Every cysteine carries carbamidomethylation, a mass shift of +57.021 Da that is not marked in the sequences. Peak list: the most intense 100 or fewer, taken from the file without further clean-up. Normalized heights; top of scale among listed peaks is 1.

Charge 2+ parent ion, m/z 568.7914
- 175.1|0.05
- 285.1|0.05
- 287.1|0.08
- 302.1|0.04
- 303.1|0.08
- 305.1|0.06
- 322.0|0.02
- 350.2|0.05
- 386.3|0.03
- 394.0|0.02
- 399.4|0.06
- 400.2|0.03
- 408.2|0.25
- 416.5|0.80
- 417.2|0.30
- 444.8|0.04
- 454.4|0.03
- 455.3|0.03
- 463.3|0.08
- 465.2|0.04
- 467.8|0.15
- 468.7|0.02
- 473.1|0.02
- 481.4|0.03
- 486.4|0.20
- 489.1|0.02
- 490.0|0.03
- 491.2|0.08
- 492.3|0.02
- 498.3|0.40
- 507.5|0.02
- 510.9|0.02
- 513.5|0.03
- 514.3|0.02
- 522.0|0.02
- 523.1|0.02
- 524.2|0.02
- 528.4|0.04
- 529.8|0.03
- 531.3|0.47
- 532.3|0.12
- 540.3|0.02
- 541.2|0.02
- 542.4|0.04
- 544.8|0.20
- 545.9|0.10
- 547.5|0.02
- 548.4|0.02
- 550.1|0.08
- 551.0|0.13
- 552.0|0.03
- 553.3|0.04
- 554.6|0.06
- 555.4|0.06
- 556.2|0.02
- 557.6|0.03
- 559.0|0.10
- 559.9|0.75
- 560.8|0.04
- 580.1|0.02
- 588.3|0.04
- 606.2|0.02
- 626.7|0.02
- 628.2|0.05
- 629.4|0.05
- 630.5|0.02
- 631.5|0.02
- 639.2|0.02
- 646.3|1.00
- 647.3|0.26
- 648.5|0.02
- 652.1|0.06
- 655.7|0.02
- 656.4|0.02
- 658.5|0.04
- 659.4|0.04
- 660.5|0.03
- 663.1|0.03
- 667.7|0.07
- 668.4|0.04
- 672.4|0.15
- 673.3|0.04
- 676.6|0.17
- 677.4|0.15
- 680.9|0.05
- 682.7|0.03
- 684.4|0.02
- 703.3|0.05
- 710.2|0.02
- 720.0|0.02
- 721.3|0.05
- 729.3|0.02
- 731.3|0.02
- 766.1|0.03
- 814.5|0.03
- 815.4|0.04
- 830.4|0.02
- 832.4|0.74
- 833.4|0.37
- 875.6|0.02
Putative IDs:
- (fo)-LYWDDLKR (very likely)
PTMs: formylation on the N-terminus
Chemical formula: C53H77N13O15
Calculated mass: 1135.5662 Da
Mass error: +1.8 ppm
Matched intensity: 58%
Bonds covered: 7 of 7
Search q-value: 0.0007
Organism: Homo sapiens
Observed mass: 1135.568 Da
Order not shown by the fragments: none
Interpreted peaks:
175.1	y1
287.1	b2-H2O
303.1	y2
305.1	b2
416.5	y6++
463.3	a3
491.2	b3
492.3	b3 13C
498.3	y7++
531.3	y4
532.3	y4 13C
559.9	p-H2O++
588.3	b4-H2O
606.2	b4
646.3	y5
647.3	y5 13C
703.3	b5-H2O
721.3	b5
815.4	y6-NH3
832.4	y6
833.4	y6 13C

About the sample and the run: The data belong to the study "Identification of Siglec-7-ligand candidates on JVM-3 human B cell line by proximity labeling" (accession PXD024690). The material is from Homo sapiens. Sample details: strain: JVM-3; material: cells; treatment: Siglec-7-Fc bait; extract: streptavidin pull-down of proximity-biotinylated proteins. For digestion, trypsin was used. Setup: LTQ Orbitrap Elite, CID. Fragment m/z values are accurate only to about 0.5.